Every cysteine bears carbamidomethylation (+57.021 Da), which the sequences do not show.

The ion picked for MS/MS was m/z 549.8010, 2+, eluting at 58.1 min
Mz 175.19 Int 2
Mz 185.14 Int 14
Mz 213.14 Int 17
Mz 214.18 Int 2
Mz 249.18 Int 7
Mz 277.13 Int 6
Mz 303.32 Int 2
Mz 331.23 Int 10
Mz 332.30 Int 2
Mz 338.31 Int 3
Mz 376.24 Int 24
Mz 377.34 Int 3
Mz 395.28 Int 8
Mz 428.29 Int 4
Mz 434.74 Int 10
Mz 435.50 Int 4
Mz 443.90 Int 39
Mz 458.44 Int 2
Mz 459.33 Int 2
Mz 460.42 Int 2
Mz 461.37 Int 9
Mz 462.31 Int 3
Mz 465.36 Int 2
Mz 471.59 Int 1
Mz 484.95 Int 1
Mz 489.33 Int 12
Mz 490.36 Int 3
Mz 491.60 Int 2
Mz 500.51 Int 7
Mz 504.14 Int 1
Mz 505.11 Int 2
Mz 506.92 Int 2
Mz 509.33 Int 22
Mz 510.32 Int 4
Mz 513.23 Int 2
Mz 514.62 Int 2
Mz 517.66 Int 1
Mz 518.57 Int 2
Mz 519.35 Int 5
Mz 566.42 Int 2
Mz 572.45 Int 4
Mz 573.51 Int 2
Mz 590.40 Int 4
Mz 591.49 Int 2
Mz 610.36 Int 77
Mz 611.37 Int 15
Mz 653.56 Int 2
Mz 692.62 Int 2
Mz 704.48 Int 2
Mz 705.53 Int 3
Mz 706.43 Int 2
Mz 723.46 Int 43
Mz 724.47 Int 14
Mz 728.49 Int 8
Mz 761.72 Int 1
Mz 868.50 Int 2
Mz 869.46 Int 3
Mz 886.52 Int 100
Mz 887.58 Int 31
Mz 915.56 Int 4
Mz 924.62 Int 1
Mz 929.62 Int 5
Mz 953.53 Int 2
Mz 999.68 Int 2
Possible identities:
  VLYITNGYR (almost certain, 99%)
Modified residues: none
Intensity explained: 82%
From protein: DNA 3'-5' helicase (pcrA, Q600N7)
Protein positions: 653-661
Protein's organism: Mesomycoplasma hyopneumoniae
Measured neutral mass: 1097.587 Da
Annotation:
m/z 886.52: y7
m/z 610.36: y5
m/z 723.46: y6
m/z 443.90: y7²⁺
m/z 887.58: y7+i
m/z 376.24: b3
m/z 509.33: y4
m/z 213.14: b2
m/z 611.37: y5+i
m/z 724.47: y6+i
m/z 185.14: a2
m/z 489.33: b4
m/z 434.74: y7-H2O²⁺
m/z 461.37: a4
m/z 395.28: y3
m/z 500.51: y8²⁺
m/z 572.45: b5-H2O
m/z 590.40: b5
m/z 510.32: y4+i
m/z 869.46: y7-NH3
m/z 705.53: y6-H2O
m/z 338.31: y2
m/z 490.36: b4+i
m/z 704.48: b6
m/z 573.51: b5-H2O+i
m/z 175.19: y1
m/z 591.49: b5+i

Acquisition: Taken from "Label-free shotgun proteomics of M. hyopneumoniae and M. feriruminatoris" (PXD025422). Species listed for the study: Mesomycoplasma hyopneumoniae 232 and Mycoplasma feriruminatoris. The sample: strain: 232; material: cells; medium: Hayflick medium without glucose with 0.5% sodium pyruvate; time: 48 h growth. The enzyme used for digestion was trypsin. The instrument was LTQ Orbitrap Velos, and the fragmentation method was CID. Fragment m/z values are accurate only to about 0.5.